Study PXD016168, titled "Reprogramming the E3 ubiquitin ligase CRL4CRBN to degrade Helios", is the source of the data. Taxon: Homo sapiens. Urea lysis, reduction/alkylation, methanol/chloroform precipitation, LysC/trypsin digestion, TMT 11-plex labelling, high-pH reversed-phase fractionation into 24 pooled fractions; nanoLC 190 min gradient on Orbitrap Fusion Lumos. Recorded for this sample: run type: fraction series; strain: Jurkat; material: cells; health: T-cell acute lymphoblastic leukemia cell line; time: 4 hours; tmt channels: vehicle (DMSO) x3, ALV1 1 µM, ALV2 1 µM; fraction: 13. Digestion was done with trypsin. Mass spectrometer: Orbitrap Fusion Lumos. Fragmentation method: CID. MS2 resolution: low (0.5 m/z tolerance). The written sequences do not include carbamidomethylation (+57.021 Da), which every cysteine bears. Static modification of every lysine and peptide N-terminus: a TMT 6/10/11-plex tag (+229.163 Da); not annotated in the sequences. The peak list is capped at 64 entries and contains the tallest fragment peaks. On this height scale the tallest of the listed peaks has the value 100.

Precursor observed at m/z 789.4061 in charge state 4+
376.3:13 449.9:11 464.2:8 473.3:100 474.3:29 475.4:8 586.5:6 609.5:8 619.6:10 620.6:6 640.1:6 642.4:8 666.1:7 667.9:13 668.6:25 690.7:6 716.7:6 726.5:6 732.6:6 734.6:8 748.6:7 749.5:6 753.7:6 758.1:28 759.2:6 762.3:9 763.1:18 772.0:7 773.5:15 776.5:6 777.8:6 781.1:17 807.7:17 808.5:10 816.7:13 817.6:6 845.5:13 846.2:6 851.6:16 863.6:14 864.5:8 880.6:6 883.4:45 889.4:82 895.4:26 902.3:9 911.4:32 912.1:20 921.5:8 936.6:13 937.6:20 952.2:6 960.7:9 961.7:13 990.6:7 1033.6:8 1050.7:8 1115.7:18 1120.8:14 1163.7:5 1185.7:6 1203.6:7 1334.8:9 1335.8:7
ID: TASISSSPSEGTPTVGSYGCTPQSLPK
Est. probability: 0.90
Modifications: only the fixed ones | Monoisotopic mass: 3153.5906 Da | Explained intensity: 37% | Source protein: La-related protein 1 (LARP1, Q6PKG0) | Residues: 845-871 | Observed mass: 3153.595 Da
Peak labels: 376.3 is y1 | 449.9 is y6²⁺ | 473.3 is y2 | 474.3 is y2 isotope | 586.5 is y3 | 758.1 is b14-H2O²⁺ | 762.3 is y12²⁺ | 776.5 is b6 | 807.7 is b15-H2O²⁺ | 816.7 is b15²⁺ | 863.6 is b7 | 864.5 is b7 isotope | 880.6 is y6-H2O | 911.4 is y15²⁺ | 960.7 is b8 | 961.7 is y16²⁺ | 1334.8 is b12 | 1335.8 is b12 isotope